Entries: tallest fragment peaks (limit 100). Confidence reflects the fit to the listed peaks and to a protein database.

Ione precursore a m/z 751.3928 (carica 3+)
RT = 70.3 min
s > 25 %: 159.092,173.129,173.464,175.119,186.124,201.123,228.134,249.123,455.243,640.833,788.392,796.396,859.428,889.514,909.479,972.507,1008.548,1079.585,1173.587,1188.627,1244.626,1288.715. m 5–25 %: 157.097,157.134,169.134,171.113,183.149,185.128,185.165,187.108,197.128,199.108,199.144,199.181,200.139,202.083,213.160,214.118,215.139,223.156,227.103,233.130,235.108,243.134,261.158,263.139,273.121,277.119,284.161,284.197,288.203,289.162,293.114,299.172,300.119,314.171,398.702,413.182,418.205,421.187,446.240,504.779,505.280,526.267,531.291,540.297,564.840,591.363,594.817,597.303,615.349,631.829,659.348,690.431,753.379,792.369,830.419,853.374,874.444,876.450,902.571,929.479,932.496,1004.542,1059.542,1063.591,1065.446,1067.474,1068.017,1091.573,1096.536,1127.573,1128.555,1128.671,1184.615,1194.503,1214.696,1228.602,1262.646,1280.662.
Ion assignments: y7 859.43 | b8 909.48 | b7 796.40 | y6 788.39 | b9 1008.55 | y11 1244.63 | y10 1173.59 | y8 972.51 | b8^2 455.24 | y1 175.12 | b12^2 640.83 | b10 1079.59 | y9 1059.54 | b12-H2O^2 631.83 | y2 289.16 | b9^2 iso1 505.28 | b7^2 398.70 | b9^2 504.78 | b5 597.30 | int(LVA) 284.20 | y5 659.35 | y3 418.21 | int(IAE) 314.17 | y4 531.29 | b12-H2O 1262.65 | b10^2 540.30 | b8-H2O^2 446.24 | b4-NH3^2 233.13 | int(ANS) 273.12 | b12 1280.66
Proposed peptide: RPEVDAQLVANSIAEQLENR
Reliability: secure, 99%
Other candidates: none close
Mass error: +0.4 ppm
Share of listed intensity explained: 39%

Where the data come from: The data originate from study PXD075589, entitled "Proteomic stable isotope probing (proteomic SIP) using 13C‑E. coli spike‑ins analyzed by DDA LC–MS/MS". Recorded for this sample: organism: mouse gut microbiome with Escherichia coli spike-in; material: feces peptides spiked with E. coli peptides; treatment: 13C-labeled E. coli peptide spike-in; dose: 2 atom% 13C. The protease used was trypsin. For these measurements the instrument was Orbitrap Fusion and fragmentation was done by HCD.